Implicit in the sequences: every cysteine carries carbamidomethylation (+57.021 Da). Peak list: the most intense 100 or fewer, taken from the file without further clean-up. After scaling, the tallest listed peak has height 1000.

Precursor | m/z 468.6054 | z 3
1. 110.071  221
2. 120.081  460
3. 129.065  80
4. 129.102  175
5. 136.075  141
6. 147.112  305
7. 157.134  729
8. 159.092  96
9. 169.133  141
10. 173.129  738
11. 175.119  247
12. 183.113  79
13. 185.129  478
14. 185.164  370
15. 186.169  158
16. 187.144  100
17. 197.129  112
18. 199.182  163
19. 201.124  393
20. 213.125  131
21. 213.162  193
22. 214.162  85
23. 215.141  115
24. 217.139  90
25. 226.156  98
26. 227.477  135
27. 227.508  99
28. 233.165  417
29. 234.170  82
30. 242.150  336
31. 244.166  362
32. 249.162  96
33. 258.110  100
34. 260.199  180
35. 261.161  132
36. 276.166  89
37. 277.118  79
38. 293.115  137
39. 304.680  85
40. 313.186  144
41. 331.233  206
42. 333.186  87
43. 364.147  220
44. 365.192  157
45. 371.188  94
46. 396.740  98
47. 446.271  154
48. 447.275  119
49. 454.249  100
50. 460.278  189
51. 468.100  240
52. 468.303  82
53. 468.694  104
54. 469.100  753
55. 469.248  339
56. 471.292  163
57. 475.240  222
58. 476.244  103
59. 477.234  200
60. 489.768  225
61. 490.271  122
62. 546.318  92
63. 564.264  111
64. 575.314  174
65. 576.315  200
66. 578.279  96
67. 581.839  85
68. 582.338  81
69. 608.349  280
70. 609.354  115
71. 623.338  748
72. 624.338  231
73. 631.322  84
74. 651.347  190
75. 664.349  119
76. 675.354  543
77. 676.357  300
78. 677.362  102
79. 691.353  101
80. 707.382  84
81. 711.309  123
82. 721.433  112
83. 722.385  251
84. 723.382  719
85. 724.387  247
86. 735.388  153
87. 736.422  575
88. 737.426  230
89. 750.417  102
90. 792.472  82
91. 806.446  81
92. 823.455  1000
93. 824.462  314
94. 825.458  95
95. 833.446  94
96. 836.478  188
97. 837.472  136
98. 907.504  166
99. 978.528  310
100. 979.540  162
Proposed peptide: GAIAIADAIHGGLPK
Confidence in the match: 0.99
Calculated mass: 1402.7932 Da
Cleavages seen: 11 of 14
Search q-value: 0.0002
Precursor neutral mass: 1402.794 Da
Order taken from the database: G1-A2, G11-L13
Matched peaks:
110.07 imm. H
129.07 b2
129.10 y1-H2O
147.11 y1
226.16 y2-H2O
242.15 b3
244.17 y2
304.68 y6 2+
313.19 b4
396.74 y8 2+
454.25 y9 2+
471.29 y5
489.77 y10 2+
490.27 y10 2+ 13C
546.32 y11 2+
581.84 y12 2+
582.34 y12 2+ 13C
608.35 y6
609.35 y6 13C
721.43 y7
792.47 y8
907.50 y9
978.53 y10
979.54 y10 13C
Probable second peptide in the scan: LSIYEALK (2+), giving b2 201.12, y2 260.20, y3 331.23, y4 460.28, y5 623.34, y6 736.42, y7 823.46

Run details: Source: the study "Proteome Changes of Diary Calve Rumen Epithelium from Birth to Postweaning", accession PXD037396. Sample origin: Bos taurus. Conditions of this sample: strain: Holstein; material: rumen epithelium. enzyme=trypsin. Acquired on Q Exactive HF with HCD.